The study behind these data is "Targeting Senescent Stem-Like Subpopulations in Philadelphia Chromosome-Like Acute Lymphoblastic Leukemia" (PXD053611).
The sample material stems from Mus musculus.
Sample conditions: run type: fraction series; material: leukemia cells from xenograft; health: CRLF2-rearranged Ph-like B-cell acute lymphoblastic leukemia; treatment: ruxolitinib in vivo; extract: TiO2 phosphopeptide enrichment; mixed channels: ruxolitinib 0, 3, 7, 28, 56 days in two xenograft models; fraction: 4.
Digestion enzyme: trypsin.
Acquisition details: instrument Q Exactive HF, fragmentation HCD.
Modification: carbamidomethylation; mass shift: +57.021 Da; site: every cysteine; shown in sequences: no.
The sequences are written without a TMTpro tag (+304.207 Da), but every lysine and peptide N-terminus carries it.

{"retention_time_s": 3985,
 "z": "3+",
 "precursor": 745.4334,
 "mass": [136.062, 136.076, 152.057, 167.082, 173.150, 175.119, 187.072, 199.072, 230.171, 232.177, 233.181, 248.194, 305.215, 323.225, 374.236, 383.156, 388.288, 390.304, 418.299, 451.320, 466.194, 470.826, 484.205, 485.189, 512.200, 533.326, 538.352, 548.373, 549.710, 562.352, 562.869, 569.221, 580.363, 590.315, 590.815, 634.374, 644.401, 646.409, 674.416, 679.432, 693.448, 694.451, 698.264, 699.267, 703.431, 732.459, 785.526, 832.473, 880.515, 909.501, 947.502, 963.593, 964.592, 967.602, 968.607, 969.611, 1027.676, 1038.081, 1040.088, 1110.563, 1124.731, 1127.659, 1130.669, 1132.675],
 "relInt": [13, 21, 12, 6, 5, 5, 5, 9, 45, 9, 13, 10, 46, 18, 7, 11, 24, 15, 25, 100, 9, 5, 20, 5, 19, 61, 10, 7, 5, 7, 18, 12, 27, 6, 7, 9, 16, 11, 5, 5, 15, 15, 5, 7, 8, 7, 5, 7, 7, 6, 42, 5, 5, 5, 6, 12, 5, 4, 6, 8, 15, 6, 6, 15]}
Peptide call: LDLGEDYPSGKK [confident, 99%]
Modifications: only the fixed ones | Theoretical neutral mass: 2233.2776 Da | Precursor mass error: +0.4 ppm | Share of listed intensity explained: 47% | Bond coverage: 10 of 11 | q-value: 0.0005 | From protein: ATP-dependent RNA helicase DHX15 (Dhx15, O35286) | Organism: Mus musculus | Precursor neutral mass: 2233.278 Da | Order not shown by the fragments: G10-K11
Marked peaks: imm Y = 136.076, internal GE = 187.072, cleaved tag = 305.215, a1 = 390.304, b1 = 418.299, y1 = 451.320, y3++ = 470.826, b2 = 533.326, y5++ = 562.869, y6++ = 644.401, b3 = 646.409, internal PSGK = 674.416, b4 = 703.431, b5 = 832.473, b6 = 947.502, y4 = 1027.676, b7 = 1110.563, y5 = 1124.731